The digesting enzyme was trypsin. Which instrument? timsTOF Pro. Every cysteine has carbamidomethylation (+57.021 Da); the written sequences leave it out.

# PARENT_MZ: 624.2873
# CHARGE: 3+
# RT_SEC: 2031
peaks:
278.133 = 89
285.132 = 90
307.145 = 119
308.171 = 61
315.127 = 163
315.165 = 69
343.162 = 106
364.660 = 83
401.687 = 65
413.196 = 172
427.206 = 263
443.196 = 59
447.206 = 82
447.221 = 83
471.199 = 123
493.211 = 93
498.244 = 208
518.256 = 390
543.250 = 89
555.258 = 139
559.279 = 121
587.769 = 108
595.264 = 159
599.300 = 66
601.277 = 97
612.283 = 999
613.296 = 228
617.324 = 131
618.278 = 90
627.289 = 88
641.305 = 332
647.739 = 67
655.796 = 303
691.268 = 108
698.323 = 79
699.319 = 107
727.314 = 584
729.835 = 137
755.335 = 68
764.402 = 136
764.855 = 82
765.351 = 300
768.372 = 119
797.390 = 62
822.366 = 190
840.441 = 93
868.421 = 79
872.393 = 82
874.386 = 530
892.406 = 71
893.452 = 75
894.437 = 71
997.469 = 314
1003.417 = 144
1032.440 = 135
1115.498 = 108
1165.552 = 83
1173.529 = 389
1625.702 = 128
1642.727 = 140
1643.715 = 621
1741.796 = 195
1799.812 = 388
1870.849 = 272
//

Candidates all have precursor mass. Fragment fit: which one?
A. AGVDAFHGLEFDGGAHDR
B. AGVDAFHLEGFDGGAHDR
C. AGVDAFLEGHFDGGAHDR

The answer is A.

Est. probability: 99%
Peak annotations: y5^2 = 278.133 | int FH = 285.132 | int HGL = 308.171 | a4 = 315.165 | b4 = 343.162 | int AFHG = 413.196 | y3 = 427.206 | int GLEF = 447.221 | int DAFH = 471.199 | y9-H2O^2 = 493.211 | y4 = 498.244 | b6-H2O = 543.250 | y5 = 555.258 | y6-NH3 = 595.264 | y6 = 612.283 | p-H2O^3 = 618.278 | y12^2 = 655.796 | b7 = 698.323 | y7 = 727.314 | b8 = 755.335 | y14^2 = 764.855 | y15^2 = 822.366 | a9 = 840.441 | b9 = 868.421 | y8 = 874.386 | b10 = 997.469 | y9 = 1003.417 | y11 = 1173.529 | y15-H2O = 1625.702 | y15 = 1643.715 | y17 = 1799.812 | p = 1870.849